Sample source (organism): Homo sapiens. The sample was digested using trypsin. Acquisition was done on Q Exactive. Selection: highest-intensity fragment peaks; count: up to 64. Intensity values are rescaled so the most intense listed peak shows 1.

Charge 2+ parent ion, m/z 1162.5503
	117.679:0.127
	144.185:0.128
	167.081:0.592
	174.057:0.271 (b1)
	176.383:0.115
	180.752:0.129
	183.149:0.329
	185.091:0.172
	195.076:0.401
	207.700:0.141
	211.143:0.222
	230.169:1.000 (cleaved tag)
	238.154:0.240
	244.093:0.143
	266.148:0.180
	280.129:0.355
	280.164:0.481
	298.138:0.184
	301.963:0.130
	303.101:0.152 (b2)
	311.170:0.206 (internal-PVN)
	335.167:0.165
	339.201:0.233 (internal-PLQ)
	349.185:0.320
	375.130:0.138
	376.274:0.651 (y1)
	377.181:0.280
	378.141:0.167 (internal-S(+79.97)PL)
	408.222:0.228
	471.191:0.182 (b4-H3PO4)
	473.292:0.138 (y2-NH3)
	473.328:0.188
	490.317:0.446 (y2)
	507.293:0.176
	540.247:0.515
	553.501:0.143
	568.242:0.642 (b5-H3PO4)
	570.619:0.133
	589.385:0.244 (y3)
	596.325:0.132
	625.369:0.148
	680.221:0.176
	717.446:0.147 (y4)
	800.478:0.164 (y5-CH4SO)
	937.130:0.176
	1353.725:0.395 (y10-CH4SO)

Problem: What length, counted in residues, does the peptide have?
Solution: Number of residues: 17.

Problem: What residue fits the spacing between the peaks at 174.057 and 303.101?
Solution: The spacing comes out at 129.044. That corresponds to glutamate (E), residue mass 129.043.

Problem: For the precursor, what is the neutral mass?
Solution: 2323.086 Da [(m/z − 1.00728) × 2].

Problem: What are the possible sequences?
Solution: (+42.01)-MEVS(+79.97)PLQPVNENM(+15.99)QVNK(+229.16), probability 99%

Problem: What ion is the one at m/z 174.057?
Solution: At m/z 174.057 the ion is b1, which denotes the first residue (M), charge 1+.